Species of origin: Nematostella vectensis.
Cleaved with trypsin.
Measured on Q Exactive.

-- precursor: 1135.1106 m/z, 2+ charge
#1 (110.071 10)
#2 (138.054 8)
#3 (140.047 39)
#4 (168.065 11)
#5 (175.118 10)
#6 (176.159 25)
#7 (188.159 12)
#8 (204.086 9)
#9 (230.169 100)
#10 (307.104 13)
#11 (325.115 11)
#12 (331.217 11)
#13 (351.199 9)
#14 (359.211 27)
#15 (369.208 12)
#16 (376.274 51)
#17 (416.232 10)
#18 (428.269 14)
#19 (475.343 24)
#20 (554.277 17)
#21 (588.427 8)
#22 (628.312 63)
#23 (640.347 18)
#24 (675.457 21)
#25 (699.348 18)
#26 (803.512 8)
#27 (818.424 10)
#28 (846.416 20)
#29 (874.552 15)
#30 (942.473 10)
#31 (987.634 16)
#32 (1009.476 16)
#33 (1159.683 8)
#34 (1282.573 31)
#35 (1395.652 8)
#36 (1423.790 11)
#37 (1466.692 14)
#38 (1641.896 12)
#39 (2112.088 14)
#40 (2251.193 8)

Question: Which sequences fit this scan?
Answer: [TMT6plex]-EGPDAFYTGDIAQSIVK[TMT6plex]
P(correct): 99%

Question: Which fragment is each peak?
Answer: 230.169 whole tag, 331.217 a1, 359.211 b1, 376.274 y1, 416.232 b2, 475.343 y2, 588.427 y3, 628.312 b4, 675.457 y4, 699.348 b5, 803.512 y5, 818.424 a6, 846.416 b6, 874.552 y6, 987.634 y7, 1009.476 b7, 1159.683 y9, 1282.573 b10, 1395.652 b11, 1423.790 y11, 1466.692 b12, 1641.896 y13